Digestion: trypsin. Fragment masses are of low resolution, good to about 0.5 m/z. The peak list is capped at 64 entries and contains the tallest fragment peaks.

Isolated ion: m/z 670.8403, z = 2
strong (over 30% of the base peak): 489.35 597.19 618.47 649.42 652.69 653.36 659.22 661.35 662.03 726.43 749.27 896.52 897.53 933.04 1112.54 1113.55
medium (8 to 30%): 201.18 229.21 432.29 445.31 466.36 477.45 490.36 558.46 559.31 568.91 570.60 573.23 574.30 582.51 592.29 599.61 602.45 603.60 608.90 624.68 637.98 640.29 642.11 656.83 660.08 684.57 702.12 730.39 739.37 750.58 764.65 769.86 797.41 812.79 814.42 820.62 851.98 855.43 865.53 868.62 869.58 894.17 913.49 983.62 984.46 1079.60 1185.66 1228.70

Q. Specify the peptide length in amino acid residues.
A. Residues: 12.

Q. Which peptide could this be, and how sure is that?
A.
* IDESFFLGGLDK - almost certain

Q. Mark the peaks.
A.
489.35 y5
1112.54 y10
749.27 y7
1113.55 y10 isotope
662.03 p-18^2+
896.52 y8
897.53 y8 isotope
983.62 y9
574.30 b5-18
739.37 b6
490.36 y5 isotope
602.45 y6
984.46 y9 isotope
445.31 b4
201.18 a2
592.29 b5
1079.60 b10
229.21 b2
432.29 y4